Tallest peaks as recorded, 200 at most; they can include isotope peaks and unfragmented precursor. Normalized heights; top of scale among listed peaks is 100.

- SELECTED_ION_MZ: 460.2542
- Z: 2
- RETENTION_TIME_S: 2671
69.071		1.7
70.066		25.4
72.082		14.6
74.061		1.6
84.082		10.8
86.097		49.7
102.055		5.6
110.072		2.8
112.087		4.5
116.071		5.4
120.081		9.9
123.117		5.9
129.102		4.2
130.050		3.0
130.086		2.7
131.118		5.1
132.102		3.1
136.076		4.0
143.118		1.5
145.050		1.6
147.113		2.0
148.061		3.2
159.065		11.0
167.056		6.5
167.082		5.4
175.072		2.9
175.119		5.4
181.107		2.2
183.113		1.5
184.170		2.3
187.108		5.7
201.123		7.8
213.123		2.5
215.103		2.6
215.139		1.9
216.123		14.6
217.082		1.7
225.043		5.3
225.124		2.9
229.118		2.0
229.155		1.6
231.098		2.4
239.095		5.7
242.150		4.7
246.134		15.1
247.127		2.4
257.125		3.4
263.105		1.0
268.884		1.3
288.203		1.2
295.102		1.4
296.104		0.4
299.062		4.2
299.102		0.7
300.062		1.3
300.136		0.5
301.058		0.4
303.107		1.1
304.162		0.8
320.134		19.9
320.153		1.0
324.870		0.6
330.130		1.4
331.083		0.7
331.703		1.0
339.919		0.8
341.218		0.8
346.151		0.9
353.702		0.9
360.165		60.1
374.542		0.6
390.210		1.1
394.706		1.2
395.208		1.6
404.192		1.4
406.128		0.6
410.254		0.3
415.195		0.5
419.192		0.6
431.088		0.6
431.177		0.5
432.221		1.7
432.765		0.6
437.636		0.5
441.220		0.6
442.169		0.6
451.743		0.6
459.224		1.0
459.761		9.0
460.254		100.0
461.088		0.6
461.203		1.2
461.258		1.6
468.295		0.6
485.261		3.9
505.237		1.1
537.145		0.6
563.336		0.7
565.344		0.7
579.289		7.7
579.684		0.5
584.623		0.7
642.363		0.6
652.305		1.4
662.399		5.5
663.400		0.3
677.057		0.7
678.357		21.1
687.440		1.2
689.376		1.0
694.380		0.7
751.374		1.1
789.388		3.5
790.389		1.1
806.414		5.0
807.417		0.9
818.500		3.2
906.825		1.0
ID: IQVFQER
Certainty: fairly high, 90%
Mods: none; Elemental formula: C41H66N12O12; Monoisotopic mass: 918.4923 Da; Explained intensity: 42%; Cleavages seen: 6 of 6; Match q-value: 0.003; Observed mass: 918.494 Da; Order taken from the database: none
Interpreted peaks:
460.25  precursor^2
86.10  immonium L/I
678.36  y(5)
72.08  immonium V
120.08  immonium F
579.29  y(4)
102.06  immonium E
175.12  y(1)
806.41  y(6)
242.15  b(2)
112.09  immonium R-NH3
789.39  y(6)-NH3
225.12  b(2)-NH3
432.22  y(3)
394.71  y(6)-H2O^2
790.39  y(6)-NH3 M+1
807.42  y(6) M+1
304.16  y(2)
341.22  b(3)
451.74  precursor-NH3^2
415.20  y(3)-NH3

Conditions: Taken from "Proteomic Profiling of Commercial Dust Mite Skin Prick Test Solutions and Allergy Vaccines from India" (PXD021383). Experimental condition: extract: tryptic digest. The peptides result from digestion with trypsin. MS used: Q Exactive.